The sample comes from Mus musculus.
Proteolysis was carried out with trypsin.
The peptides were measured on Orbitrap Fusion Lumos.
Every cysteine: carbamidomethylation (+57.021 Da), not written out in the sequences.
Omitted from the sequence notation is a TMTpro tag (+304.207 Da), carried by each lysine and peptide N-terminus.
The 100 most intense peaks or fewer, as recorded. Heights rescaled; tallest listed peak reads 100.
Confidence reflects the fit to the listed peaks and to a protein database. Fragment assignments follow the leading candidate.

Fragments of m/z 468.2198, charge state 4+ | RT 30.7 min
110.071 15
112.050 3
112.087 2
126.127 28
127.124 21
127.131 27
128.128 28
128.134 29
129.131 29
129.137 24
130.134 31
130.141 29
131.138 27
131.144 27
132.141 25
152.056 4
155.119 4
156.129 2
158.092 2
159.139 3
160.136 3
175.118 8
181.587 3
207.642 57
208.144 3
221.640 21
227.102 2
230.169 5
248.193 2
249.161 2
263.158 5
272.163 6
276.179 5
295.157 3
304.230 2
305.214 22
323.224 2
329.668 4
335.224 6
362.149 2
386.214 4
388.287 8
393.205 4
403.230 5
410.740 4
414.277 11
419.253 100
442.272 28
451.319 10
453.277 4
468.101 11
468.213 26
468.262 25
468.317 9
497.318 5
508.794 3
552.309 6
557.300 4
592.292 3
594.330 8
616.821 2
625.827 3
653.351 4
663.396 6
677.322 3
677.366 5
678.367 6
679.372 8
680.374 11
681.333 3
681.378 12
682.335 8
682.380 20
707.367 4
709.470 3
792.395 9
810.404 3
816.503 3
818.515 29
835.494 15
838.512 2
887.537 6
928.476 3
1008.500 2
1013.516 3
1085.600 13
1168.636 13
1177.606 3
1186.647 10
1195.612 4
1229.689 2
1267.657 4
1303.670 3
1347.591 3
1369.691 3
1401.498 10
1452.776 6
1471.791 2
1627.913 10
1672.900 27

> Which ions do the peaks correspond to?
y(1) +K: 451.319
y(4) +PNR: 818.515
b(1) +H: 442.272
b(1)²⁺: 221.640
b(2)²⁺ +M[Oxidation]: 295.157
y(5)-H3PO4: 887.537
y(6)-H3PO4²⁺: 508.794
y(7)-H3PO4²⁺: 592.292
b(3)-H3PO4²⁺: 329.668
a(1): 414.277
imm. H: 110.071
imm. R-NH3: 112.087
tag ion: 305.214
tag reporter: 126.127
tag reporter: 127.124
tag reporter: 127.131
tag reporter: 128.128
tag reporter: 128.134
tag reporter: 129.131
tag reporter: 129.137
tag reporter: 130.134
tag reporter: 130.141
tag reporter: 131.138
tag reporter: 131.144
tag reporter: 132.141

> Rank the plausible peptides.
HM[Oxidation]S[Phospho]ES[Phospho]PNRK, very high

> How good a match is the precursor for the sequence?
The m/z calculates to 468.2198, so the error is -0.1 ppm.

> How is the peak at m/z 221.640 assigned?
m/z 221.640 is b(1)²⁺: the first residue (H), charge 2+.

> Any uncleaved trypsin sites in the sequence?
Total missed: 1 (after R8).